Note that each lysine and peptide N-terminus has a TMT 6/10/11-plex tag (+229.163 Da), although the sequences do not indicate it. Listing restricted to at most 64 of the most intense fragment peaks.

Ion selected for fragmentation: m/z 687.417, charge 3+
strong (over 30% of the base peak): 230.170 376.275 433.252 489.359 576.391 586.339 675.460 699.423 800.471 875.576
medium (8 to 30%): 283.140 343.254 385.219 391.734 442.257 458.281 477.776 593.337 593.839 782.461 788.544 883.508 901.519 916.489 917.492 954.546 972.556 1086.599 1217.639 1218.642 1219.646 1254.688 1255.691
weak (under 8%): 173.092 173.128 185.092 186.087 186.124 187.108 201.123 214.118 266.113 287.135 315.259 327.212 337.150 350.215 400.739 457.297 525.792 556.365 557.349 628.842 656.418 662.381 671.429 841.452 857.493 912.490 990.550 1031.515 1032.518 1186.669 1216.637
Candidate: INELTTANVSLVSIK
Confidence: secure, 99%
Modifications: only the fixed ones
Molecular formula: C86[13C]8H164N20[15N]2O28
Backbone bonds with an ion: 14 of 14
Protein match: Paramyosin, long form (Prm, P35415)
Residues: 643-657
Species: Drosophila melanogaster
Observed mass: 2059.229 Da
Order not fixed by the main ion series: none
Marked peaks: 173.092 internal TA; 173.128 internal SL-CO; 186.087 internal AN; 186.124 internal NV-CO; 187.108 internal VS; 201.123 internal SL; 214.118 internal NV; 230.170 tag ion; 287.135 internal TAN; 315.259 a1; 343.254 b1; 376.275 y1; 457.297 b2; 489.359 y2; 576.391 y3; 586.339 b3; 671.429 a4; 675.460 y4; 699.423 b4; 782.461 b5-H2O; 788.544 y5; 800.471 b5; 875.576 y6; 883.508 b6-H2O; 901.519 b6; 954.546 b7-H2O; 972.556 b7; 1086.599 b8; 1254.688 b10-H2O; 1255.691 b10-H2O isotope

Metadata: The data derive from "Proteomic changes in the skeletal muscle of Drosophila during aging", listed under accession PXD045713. The sample was obtained from Drosophila melanogaster. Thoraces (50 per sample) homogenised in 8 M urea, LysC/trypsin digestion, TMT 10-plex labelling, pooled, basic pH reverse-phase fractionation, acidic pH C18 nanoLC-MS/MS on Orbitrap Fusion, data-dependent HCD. Conditions of this sample: run type: fraction series; strain: w1118; material: thorax (skeletal muscle), male; mixed conditions: age 1 week and 8 weeks; fraction: 6. Proteins were cut into peptides with trypsin. MS2 spectra: HCD, acquired on Orbitrap Fusion.